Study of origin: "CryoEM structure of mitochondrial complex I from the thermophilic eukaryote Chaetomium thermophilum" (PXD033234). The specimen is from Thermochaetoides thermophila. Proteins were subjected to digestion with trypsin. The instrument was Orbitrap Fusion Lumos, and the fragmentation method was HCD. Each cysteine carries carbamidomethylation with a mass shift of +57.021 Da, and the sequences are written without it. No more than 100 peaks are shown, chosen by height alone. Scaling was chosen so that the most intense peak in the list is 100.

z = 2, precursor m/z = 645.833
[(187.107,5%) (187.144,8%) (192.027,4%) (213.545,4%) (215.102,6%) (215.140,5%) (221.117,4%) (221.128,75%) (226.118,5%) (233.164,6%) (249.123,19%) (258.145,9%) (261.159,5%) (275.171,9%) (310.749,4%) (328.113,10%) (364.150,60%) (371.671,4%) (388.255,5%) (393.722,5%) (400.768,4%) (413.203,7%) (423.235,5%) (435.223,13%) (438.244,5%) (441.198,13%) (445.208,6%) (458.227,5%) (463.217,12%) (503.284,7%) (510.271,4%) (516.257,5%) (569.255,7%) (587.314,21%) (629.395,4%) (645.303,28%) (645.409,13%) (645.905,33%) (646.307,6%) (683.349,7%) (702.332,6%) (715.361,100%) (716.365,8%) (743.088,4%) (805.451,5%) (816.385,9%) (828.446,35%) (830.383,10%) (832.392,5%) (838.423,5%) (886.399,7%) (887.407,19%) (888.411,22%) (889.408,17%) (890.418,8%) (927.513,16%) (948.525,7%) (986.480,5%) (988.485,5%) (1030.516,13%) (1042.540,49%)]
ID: TFDVLPDDIQK
Assignment confidence: secure, 99%
Alternative assignments: -
Mods: none | Share of listed intensity explained: 57% | Bond coverage: 7 of 10 | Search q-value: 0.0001 | From protein: Methyltransferase-like protein (CTHT_0072220, G0SFV0) | Precursor neutral mass: 1289.651 Da | Residues the ladder does not order: T1-F2, P6-D7, Q10-K11
Explained peaks: 275.17 [y2]; 388.26 [y3]; 503.28 [y4]; 715.36 [y6]; 828.45 [y7]; 927.51 [y8]; 1042.54 [y9]; 249.12 [b2]; 364.15 [b3]; 463.22 [b4]; 258.15 [y2-NH3]; 445.21 [b4-H2O]; 221.13 [a2]; 435.22 [a4]; 187.11 [int DV-CO]; 215.10 [int DV]; 328.11 [int PDD]; 441.20 [int LPDD]; 569.26 [int PDDIQ]; 716.37 [y6 13C]